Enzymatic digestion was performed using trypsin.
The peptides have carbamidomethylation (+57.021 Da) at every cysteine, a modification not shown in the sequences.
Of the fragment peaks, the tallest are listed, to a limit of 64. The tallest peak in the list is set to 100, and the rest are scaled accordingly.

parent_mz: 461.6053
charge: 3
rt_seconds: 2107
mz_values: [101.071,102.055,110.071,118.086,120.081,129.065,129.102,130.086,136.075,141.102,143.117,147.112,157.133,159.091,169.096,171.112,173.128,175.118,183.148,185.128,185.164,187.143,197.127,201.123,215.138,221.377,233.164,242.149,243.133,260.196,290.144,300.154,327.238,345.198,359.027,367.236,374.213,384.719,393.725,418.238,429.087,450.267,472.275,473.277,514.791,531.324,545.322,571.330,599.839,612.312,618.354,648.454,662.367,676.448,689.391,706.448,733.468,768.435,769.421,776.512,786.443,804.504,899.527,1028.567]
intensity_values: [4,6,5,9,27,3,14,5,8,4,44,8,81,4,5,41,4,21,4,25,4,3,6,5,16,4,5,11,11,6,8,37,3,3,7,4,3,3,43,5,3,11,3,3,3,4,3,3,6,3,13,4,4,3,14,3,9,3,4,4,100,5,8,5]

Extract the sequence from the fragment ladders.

Precursor record: m/z 461.6053 | charge 3+ | neutral mass 1381.794 Da.

Starting from water plus a proton (19.018), the y series reads from the C-terminus:
y1 175.118: +156.100 = R
y2 290.144: +115.026 = D
y3 418.238: +128.094 = K
y4 531.324: +113.086 = L/I
y5 618.354: +87.030 = S
y6 689.391: +71.037 = A
y7 786.443: +97.052 = P
y8 899.527: +113.084 = L/I
y9 1028.567: +129.040 = E
Subtract the last y ion from the whole peptide (MH+): 354.23 = unidentified residues

b ions read from the N-terminal end; the starting point is a proton (1.007):
b2 185.128: +184.121 = tentatively A + L/I, order unknown
b3 242.149: +57.021 = G

b 242.149 plus y 1028.567 differs from the neutral mass plus two protons by 113.09 = L/I

What the steps support is {184.121}GLELPASLKDR; they leave the rest open. Each L may be isoleucine.

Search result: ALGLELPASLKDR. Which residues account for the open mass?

184.121 = AL (calculated 184.121)
Total: 1381.793 Da calculated, 1381.794 Da from the precursor.

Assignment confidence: very high
What each peak is: 102.055 immonium E; 141.102 int(PA-CO); 143.117 int(LG-CO); 157.133 a2; 169.096 int(PA); 171.112 int(LG); 173.128 int(SL-CO); 175.118 y1; 185.128 b2; 201.123 int(SL); 215.138 int(LE-CO); 242.149 b3; 243.133 int(LE); 290.144 y2; 300.154 int(GLE); 345.198 y6 2+; 384.719 y7-H2O 2+; 393.725 y7 2+; 418.238 y3; 450.267 y8 2+; 514.791 y9 2+; 531.324 y4; 571.330 y10 2+; 599.839 y11 2+; 618.354 y5; 689.391 y6; 768.435 y7-H2O; 769.421 y7-NH3; 786.443 y7; 899.527 y8; 1028.567 y9